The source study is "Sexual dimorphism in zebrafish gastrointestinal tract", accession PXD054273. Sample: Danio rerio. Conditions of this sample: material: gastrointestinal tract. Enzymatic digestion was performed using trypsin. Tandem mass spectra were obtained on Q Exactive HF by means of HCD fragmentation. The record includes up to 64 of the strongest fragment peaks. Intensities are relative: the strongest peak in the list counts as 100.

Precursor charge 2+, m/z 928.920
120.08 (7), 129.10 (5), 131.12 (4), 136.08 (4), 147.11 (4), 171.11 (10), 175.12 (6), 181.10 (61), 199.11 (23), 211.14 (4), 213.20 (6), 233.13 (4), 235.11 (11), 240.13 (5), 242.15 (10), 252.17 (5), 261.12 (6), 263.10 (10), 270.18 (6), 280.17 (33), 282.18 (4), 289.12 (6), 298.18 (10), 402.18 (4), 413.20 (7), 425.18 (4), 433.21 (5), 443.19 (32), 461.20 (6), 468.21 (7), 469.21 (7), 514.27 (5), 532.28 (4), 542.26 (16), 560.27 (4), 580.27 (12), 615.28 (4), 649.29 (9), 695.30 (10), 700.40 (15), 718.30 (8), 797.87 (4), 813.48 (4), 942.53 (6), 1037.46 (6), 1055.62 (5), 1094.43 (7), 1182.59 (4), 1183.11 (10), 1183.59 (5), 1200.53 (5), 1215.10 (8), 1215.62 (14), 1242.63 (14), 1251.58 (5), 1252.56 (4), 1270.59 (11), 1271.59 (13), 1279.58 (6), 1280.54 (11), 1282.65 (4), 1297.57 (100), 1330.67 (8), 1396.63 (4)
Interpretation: DFPTVPYS[Formyl]NLDFNDGK [fairly high, 85%]
Mods: formylation on S8; Molecular formula: C84H117N19O29; Monoisotopic mass: 1855.8265 Da; Share of listed intensity explained: 65%; Bonds covered: 9 of 15; Species: Danio rerio
What each peak is: 147.11 (y(1)) | 433.21 (y(4)) | 580.27 (y(5)) | 695.30 (y(6)) | 1037.46 (y(9)) | 1200.53 (y(10)) | 1297.57 (y(11)) | 649.29 (y(11)++) | 1396.63 (y(12)) | 797.87 (y(14)++) | 263.10 (b(2)) | 461.20 (b(4)) | 560.27 (b(5)) | 129.10 (y(1)-H2O) | 1279.58 (y(11)-H2O) | 1280.54 (y(11)-NH3) | 443.19 (b(4)-H2O) | 542.26 (b(5)-H2O) | 235.11 (a(2)) | 532.28 (a(5)) | 171.11 (internal PT-CO) | 181.10 (internal PT-H2O) | 199.11 (internal PT) | 233.13 (internal PY-CO) | 261.12 (internal PY) | 280.17 (internal PTV-H2O) | 298.18 (internal PTV) | 718.30 (internal PYS[Formyl]NLD) | 120.08 (imm. F) | 136.08 (imm. Y)